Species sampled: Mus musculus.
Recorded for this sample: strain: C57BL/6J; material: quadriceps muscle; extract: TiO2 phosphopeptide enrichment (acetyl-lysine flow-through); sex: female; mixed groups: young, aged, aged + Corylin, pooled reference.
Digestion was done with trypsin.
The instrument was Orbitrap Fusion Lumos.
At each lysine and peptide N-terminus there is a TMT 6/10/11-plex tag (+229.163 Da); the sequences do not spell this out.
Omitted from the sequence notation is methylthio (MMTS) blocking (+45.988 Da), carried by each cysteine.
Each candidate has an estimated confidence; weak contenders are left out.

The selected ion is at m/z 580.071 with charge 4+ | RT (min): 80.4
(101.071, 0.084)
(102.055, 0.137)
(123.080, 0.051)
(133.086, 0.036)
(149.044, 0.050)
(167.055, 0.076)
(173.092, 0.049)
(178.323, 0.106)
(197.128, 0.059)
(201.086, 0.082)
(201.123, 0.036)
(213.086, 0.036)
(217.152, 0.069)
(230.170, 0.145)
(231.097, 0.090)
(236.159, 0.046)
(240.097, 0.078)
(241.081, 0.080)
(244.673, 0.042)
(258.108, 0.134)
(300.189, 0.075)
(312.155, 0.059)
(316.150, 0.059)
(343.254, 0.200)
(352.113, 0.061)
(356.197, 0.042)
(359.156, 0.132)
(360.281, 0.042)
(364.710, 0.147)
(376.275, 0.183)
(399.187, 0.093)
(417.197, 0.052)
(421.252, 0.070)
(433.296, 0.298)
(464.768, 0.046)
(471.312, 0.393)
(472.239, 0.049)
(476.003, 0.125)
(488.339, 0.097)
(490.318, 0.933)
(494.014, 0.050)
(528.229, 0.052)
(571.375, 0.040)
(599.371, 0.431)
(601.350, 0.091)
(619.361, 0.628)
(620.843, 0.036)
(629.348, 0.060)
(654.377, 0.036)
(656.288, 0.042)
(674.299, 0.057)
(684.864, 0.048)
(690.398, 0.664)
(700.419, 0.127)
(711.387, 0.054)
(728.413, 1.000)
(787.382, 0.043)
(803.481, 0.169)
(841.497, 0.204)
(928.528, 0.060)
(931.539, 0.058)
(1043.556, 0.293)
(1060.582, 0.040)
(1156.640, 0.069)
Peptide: LQQEISDLTEQIAEGGK
Confidence: very strong, 99%
Competing matches: n/a
Modified residues: only the fixed ones
Calculated mass: 2316.2579 Da
Matched intensity: 80%
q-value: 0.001
Measured neutral mass: 2316.255 Da
Specificity: one end was not made by the enzyme
Stretches of unproven order: none
Peak labels:
- 101.071: immonium Q
- 102.055: immonium E
- 173.092: int(AE-CO)
- 201.086: int(AE)
- 201.123: int(IS)
- 213.086: int(TE-H2O)
- 217.152: y2++
- 230.170: whole tag
- 231.097: int(TE)
- 240.097: int(QE-H2O)
- 258.108: int(QE)
- 316.150: int(ISD)
- 343.254: b1
- 359.156: int(TEQ)
- 376.275: y1
- 417.197: int(SDLT)
- 433.296: y2
- 471.312: b2
- 472.239: int(LTEQ)
- 490.318: y3
- 571.375: a3
- 599.371: b3
- 601.350: y4-H2O
- 619.361: y4
- 629.348: y10-NH3++
- 690.398: y5
- 700.419: a4
- 711.387: b4-NH3
- 728.413: b4
- 803.481: y6
- 841.497: b5
- 928.528: b6
- 931.539: y7
- 1043.556: b7
- 1060.582: y8
- 1156.640: b8